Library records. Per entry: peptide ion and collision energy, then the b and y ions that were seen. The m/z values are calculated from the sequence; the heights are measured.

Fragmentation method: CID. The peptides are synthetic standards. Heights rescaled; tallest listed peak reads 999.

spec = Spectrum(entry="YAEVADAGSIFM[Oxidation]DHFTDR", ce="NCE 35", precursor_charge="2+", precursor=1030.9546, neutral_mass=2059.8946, msms={364.150: (130, "b3"), 391.194: (160, "y3"), 463.219: (130, "b4"), 534.256: (80, "b5"), 538.262: (240, "y4"), 599.271: (20, "y9^2"), 642.788: (40, "y10^2"), 649.283: (270, "b6"), 671.298: (20, "y11^2"), 675.321: (889, "y5"), 706.817: (260, "y12^2"), 720.320: (150, "b7"), 764.330: (120, "y13^2"), 777.341: (100, "b8"), 790.348: (350, "y6"), 799.849: (240, "y14^2"), 849.383: (410, "y15^2"), 864.373: (140, "b9"), 886.385: (20, "b16^2"), 913.904: (340, "y16^2"), 937.383: (330, "y7"), 943.899: (40, "b17^2"), 949.423: (90, "y17^2"), 977.457: (230, "b10"), 1084.452: (999, "y8"), 1124.526: (100, "b11"), 1197.536: (310, "y9"), 1271.561: (50, "b12"), 1284.568: (370, "y10"), 1341.589: (989, "y11"), 1386.588: (120, "b13"), 1412.626: (949, "y12"), 1523.647: (190, "b14"), 1527.653: (360, "y13"), 1598.690: (320, "y14"), 1670.716: (160, "b15"), 1697.759: (30, "y15"), 1771.763: (40, "b16"), 1886.790: (150, "b17")})

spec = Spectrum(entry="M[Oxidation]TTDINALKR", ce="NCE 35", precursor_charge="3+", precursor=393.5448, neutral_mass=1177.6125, msms={175.119: (56, "y1"), 244.171: (56, "y4^2"), 249.090: (139, "b2"), 301.193: (167, "y5^2"), 303.214: (56, "y2"), 357.735: (861, "y6^2"), 415.248: (361, "y7^2"), 416.298: (83, "y3"), 465.165: (56, "b4"), 465.772: (999, "y8^2"), 487.335: (83, "y4"), 516.296: (250, "y9^2"), 601.378: (83, "y5")})

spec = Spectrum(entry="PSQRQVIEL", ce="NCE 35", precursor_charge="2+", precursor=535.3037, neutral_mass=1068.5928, msms={185.092: (45, "b2"), 235.130: (34, "b4^2"), 261.145: (68, "y2"), 299.159: (34, "b5^2"), 313.151: (45, "b3"), 348.693: (227, "b6^2"), 374.229: (79, "y3"), 379.232: (227, "y6^2"), 405.235: (375, "b7^2"), 443.261: (68, "y7^2"), 469.252: (91, "b4"), 469.756: (999, "b8^2"), 473.297: (57, "y4"), 486.777: (216, "y8^2"), 597.310: (261, "b5"), 601.356: (34, "y5"), 696.379: (431, "b6"), 757.457: (68, "y6"), 809.463: (726, "b7"), 885.515: (57, "y7"), 938.505: (68, "b8"), 972.547: (45, "y8")})

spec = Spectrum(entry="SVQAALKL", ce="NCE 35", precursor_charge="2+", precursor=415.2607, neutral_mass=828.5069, msms={132.102: (180, "y1"), 187.108: (290, "b2"), 260.197: (300, "y2"), 315.166: (150, "b3"), 322.211: (500, "y6^2"), 349.713: (999, "b7^2"), 371.745: (20, "y7^2"), 373.281: (100, "y3"), 386.203: (90, "b4"), 444.318: (120, "y4"), 457.241: (140, "b5"), 515.355: (310, "y5"), 570.325: (569, "b6"), 643.414: (679, "y6"), 698.420: (619, "b7")})

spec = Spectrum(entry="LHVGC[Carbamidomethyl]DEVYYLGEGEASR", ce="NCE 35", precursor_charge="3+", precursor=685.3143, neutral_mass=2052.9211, msms={251.150: (20, "b2"), 262.151: (50, "y2"), 333.188: (70, "y3"), 409.704: (80, "y8^2"), 455.708: (30, "b8^2"), 462.231: (90, "y4"), 491.235: (90, "y9^2"), 519.252: (360, "y5"), 537.240: (90, "b9^2"), 567.271: (10, "b5"), 572.767: (80, "y10^2"), 618.771: (549, "b10^2"), 622.301: (30, "y11^2"), 648.295: (270, "y6"), 675.313: (749, "b11^2"), 703.824: (140, "b12^2"), 705.316: (999, "y7"), 768.345: (450, "b13^2"), 796.856: (100, "b14^2"), 811.340: (30, "b7"), 818.400: (230, "y8"), 852.862: (20, "y15^2"), 861.377: (180, "b15^2"), 896.896: (250, "b16^2"), 910.409: (80, "b8"), 940.412: (120, "b17^2"), 981.464: (100, "y9"), 1073.472: (80, "b9"), 1144.527: (40, "y10"), 1236.535: (90, "b10")})

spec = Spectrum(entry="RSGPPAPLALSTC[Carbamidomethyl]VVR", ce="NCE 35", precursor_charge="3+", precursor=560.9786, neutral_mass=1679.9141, msms={175.119: (97, "y1"), 274.187: (161, "y2"), 317.671: (64, "y5^2"), 332.182: (97, "b7^2"), 361.187: (64, "y6^2"), 373.256: (193, "y3"), 388.724: (97, "b8^2"), 417.729: (64, "y7^2"), 424.243: (451, "b9^2"), 453.247: (64, "y8^2"), 480.785: (935, "b10^2"), 495.267: (64, "b5"), 509.789: (64, "y9^2"), 524.301: (548, "b11^2"), 533.286: (354, "y4"), 566.305: (161, "b6"), 574.825: (129, "b12^2"), 634.334: (322, "y5"), 642.361: (32, "y12^2"), 654.840: (129, "b13^2"), 663.357: (64, "b7"), 690.887: (64, "y13^2"), 704.374: (516, "b14^2"), 719.398: (97, "y14^2"), 721.366: (354, "y6"), 753.909: (999, "b15^2"), 776.441: (97, "b8"), 834.450: (129, "y7"), 847.478: (129, "b9"), 905.487: (64, "y8")})

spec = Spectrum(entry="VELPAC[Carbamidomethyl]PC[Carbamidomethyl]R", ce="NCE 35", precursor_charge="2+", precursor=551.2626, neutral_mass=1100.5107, msms={229.118: (380, "b2"), 342.202: (280, "b3"), 380.665: (280, "y6^2"), 432.202: (110, "y3"), 437.207: (639, "y7^2"), 439.255: (10, "b4"), 501.728: (10, "y8^2"), 510.292: (30, "b5"), 592.233: (50, "y4"), 663.270: (30, "y5"), 670.323: (80, "b6"), 760.323: (999, "y6"), 873.407: (190, "y7"), 927.406: (10, "b8")})

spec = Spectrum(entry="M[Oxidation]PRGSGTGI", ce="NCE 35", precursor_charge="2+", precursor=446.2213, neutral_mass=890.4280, msms={132.102: (91, "y1"), 189.123: (522, "y2"), 245.095: (45, "b2"), 290.171: (114, "y3"), 347.193: (68, "y4"), 352.163: (136, "b7^2"), 380.674: (590, "b8^2"), 401.197: (114, "b3"), 434.225: (23, "y5"), 458.218: (23, "b4"), 491.246: (68, "y6"), 545.250: (182, "b5"), 602.271: (204, "b6"), 647.347: (68, "y7"), 703.319: (999, "b7"), 744.400: (68, "y8"), 760.341: (726, "b8")})

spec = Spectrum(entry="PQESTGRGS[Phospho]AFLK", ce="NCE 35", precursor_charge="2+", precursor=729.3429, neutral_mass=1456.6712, msms={355.161: (10, "b3"), 508.750: (10, "y9^2"), 543.241: (20, "b5"), 599.748: (30, "b11^2"), 600.262: (20, "b6"), 616.787: (30, "y11^2"), 656.290: (20, "b12^2"), 680.816: (999, "y12^2"), 702.322: (20, "y6"), 1198.489: (10, "b11")})

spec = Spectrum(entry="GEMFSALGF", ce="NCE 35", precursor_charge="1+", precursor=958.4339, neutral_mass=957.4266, msms={407.229: (10, "y4"), 494.261: (50, "y5"), 552.212: (30, "b5"), 623.249: (190, "b6"), 641.329: (30, "y6"), 736.333: (999, "b7"), 772.370: (70, "y7"), 793.355: (490, "b8")})

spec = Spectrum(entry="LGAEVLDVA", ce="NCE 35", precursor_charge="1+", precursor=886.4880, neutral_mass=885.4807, msms={470.261: (70, "b5"), 516.303: (10, "y5"), 583.345: (100, "b6"), 698.372: (270, "b7"), 773.404: (50, "y8"), 797.440: (999, "b8")})

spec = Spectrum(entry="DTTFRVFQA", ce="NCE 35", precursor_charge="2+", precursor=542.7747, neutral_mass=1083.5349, msms={217.082: (40, "b2"), 218.114: (90, "y2"), 318.130: (10, "b3"), 365.182: (120, "y3"), 384.214: (20, "y6^2"), 434.222: (50, "b7^2"), 434.737: (160, "y7^2"), 464.250: (80, "y4"), 465.198: (40, "b4"), 485.261: (190, "y8^2"), 498.251: (999, "b8^2"), 620.352: (80, "y5"), 621.299: (120, "b5"), 720.367: (240, "b6"), 767.420: (80, "y6"), 867.436: (360, "b7"), 868.468: (290, "y7")})